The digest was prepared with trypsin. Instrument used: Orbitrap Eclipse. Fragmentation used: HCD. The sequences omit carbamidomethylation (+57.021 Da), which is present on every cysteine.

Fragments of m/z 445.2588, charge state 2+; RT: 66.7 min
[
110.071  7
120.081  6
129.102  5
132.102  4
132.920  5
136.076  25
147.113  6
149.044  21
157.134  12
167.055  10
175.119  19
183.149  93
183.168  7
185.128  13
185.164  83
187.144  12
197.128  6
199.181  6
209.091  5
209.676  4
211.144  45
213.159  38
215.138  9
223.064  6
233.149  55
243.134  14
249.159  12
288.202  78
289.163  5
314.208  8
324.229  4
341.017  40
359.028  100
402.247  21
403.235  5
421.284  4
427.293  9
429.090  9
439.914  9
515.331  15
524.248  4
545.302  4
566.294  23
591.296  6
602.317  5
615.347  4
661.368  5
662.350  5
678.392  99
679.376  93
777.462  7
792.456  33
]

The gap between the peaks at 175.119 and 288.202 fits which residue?
gap=113.083; residue=leucine or isoleucine (L/I); residue mass=113.084

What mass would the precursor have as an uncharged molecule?
Using (m/z − 1.00728) × 2, the mass is 888.503 Da.

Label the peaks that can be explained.
| m/z | ion |
|---|---|
| 175.119 | y1 |
| 288.202 | y2 |
| 566.294 | y4 |
| 679.376 | y5 |
| 792.456 | y6 |
| 211.144 | b2 |
| 324.229 | b3 |
| 602.317 | b5 |
| 661.368 | y5-H2O |
| 662.350 | y5-NH3 |
| 183.149 | a2 |
| 136.076 | Imm-Y |

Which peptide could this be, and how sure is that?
{"PIIYDIR": 0.99}

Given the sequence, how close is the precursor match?
The computed m/z is 445.2607; the error is therefore -4.3 ppm.

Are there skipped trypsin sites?
The peptide contains none.

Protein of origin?
Prohibitin-2 (I79_001428, G3GUQ6), residues 19 to 25 (not unique: other genes encoding it, 1).